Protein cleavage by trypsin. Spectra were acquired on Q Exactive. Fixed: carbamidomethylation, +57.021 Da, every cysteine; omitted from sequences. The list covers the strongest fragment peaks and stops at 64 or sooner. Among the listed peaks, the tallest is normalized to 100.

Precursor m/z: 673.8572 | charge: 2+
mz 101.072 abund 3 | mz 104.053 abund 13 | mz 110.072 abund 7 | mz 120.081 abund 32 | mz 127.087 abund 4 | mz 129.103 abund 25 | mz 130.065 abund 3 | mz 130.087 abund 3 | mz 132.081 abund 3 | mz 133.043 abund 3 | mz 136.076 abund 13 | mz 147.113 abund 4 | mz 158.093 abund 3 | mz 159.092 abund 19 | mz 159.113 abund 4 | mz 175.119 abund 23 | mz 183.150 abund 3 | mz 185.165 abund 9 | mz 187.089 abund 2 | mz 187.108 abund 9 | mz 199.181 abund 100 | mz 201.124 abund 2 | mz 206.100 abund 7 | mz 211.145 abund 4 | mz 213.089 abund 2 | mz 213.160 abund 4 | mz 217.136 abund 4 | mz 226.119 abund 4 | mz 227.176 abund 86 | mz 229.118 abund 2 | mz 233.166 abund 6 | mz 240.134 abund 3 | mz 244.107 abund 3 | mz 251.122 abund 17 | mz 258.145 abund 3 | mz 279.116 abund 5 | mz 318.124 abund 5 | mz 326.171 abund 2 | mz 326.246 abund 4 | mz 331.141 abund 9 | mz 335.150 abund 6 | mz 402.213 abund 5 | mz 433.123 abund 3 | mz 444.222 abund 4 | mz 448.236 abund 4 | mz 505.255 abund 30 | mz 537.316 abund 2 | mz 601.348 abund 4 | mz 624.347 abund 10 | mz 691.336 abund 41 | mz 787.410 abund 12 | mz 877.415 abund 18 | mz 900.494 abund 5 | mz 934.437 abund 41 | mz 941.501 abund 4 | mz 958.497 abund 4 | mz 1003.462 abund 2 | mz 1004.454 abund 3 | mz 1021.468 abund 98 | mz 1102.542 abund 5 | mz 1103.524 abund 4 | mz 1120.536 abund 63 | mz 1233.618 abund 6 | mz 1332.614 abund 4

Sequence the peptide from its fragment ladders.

The 2+ precursor at m/z 673.8572 corresponds to a neutral mass of 1345.700 Da.

y-ion ladder, read starting at the C-terminus, from H2O plus a proton (19.018):
y1 175.119: +156.101 = R
y2 335.150: +160.031 = C(+57.02)
y3 448.236: +113.086 = L/I
y4 505.255: +57.019 = G
y5 691.336: +186.081 = W
y6 877.415: +186.079 = W
y7 934.437: +57.022 = G
y8 1021.468: +87.031 = S
y9 1120.536: +99.068 = V
y10 1233.618: +113.082 = L/I
End of the y ladder to MH+: 113.09 = L/I

b ladder, read from the N-terminal end, beginning with a proton (1.007):
b2 227.176: +226.169 = a mass that would fit L/I + L/I
b3 326.246: +99.070 = V

This spectrum was matched to LLVSGWWGLCR, which has a computed mass of 1345.697 Da. The ladders do not distinguish L from I.

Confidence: 99%
Explained peaks:
m/z 199.181: a2
m/z 1021.468: y8
m/z 227.176: b2
m/z 1120.536: y9
m/z 934.437: y7
m/z 691.336: y5
m/z 505.255: y4
m/z 175.119: y1
m/z 159.092: Imm-W
m/z 877.415: y6
m/z 187.108: int(VS)
m/z 331.141: int(SGW)
m/z 185.165: int(LV-CO)
m/z 335.150: y2
m/z 1233.618: y10
m/z 318.124: y2-NH3
m/z 213.160: int(LV)
m/z 326.246: b3
m/z 448.236: y3
m/z 159.113: int(VS-CO)
m/z 244.107: int(GW)
m/z 158.093: y1-NH3
m/z 133.043: Imm-C(cam)
m/z 1003.462: y8-H2O